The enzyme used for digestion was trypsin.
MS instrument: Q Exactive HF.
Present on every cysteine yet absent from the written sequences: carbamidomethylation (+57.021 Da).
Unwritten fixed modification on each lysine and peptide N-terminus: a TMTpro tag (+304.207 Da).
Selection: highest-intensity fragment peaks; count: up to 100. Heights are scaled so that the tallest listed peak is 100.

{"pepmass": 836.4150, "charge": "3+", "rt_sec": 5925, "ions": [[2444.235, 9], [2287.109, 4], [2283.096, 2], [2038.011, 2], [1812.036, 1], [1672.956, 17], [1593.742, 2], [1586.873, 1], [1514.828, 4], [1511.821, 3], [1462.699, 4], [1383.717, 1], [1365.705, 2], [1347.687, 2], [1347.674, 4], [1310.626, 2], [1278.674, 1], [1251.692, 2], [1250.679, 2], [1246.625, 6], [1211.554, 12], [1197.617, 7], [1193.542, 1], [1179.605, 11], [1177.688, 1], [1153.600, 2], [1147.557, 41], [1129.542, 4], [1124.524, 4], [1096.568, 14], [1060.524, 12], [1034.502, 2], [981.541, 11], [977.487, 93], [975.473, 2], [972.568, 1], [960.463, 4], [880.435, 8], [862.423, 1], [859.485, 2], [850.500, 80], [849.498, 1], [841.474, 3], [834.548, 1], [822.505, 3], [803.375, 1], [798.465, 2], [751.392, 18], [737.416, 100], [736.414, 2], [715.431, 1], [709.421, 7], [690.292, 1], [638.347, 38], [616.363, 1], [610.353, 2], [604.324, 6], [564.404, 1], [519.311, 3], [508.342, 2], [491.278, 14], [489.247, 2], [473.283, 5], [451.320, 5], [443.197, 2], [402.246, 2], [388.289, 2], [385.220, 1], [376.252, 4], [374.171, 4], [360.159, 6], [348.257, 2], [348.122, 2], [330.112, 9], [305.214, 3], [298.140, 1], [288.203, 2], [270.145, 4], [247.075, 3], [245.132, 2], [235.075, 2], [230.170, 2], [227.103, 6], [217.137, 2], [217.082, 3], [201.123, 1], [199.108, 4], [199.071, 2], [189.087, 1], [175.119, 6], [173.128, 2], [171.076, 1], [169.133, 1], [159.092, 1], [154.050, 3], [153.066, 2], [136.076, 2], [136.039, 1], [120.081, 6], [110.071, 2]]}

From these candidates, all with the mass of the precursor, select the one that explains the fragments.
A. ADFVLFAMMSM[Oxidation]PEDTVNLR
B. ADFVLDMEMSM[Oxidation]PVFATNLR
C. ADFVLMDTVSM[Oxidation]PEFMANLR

ADFVLMDTVSM[Oxidation]PEFMANLR, option C.

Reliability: confident
What each peak is:
175.119,y1 +R
288.203,y2 +L
402.246,y3 +N
473.283,y4 +A
604.324,y5 +M
751.392,y6 +F
880.435,y7 +E
977.487,y8 +P
489.247,y8 2+
1124.524,y9 +M[Oxidation]
1211.554,y10 +S
1310.626,y11 +V
376.252,b1 +A
491.278,b2 +D
638.347,b3 +F
737.416,b4 +V
850.500,b5 +L
981.541,b6 +M
1096.568,b7 +D
1197.617,b8 +T
1383.717,b10 +VS
385.220,y3-NH3
862.423,y7-H2O
960.463,y8-NH3
1060.524,y9-CH4SO
1147.557,y10-CH4SO
1193.542,y10-H2O
1246.625,y11-CH4SO
1347.674,y12-CH4SO
1462.699,y13-CH4SO
1593.742,y14-CH4SO
1179.605,b8-H2O
1278.674,b9-H2O
1365.705,b10-H2O
348.257,a1
610.353,a3
709.421,a4
822.505,a5
173.128,internal TV-CO
189.087,internal DT-CO
199.071,internal DT-H2O
199.108,internal PE-CO
201.123,internal TV
217.082,internal DT
217.137,internal LM-CO
227.103,internal PE
235.075,internal SM[Oxidation]
245.132,internal LM
247.075,internal MD
330.112,internal MDT-H2O
348.122,internal MDT
360.159,internal LMD
374.171,internal PEF
690.292,internal PEFMAN
120.081,immonium F
305.214,cleaved tag